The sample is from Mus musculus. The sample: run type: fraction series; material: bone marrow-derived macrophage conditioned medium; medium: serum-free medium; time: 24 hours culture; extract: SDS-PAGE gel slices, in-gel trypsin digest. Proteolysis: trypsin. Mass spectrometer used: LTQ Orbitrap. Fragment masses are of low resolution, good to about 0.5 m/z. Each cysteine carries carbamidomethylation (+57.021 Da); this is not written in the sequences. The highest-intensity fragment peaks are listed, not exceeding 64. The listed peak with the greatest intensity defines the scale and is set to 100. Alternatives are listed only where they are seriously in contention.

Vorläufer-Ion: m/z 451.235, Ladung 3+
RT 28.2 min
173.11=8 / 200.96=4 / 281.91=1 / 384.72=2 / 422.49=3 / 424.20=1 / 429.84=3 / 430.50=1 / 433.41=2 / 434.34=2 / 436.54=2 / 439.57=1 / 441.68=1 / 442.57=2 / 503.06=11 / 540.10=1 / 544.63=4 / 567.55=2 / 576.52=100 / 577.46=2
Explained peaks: 503.06 -> y(9)(2+), 576.52 -> y(10)(2+), 422.49 -> y(11)(3+), 200.96 -> b(2), 173.11 -> a(2)
Candidate sequences:
1) SLM(ox)DEVVKATSR (good)
Modified residues: oxidation on M3 | Monoisotopic mass: 1350.6813 Da | Matched intensity: 82% | Taxon: Mus musculus | Measured neutral mass: 1350.683 Da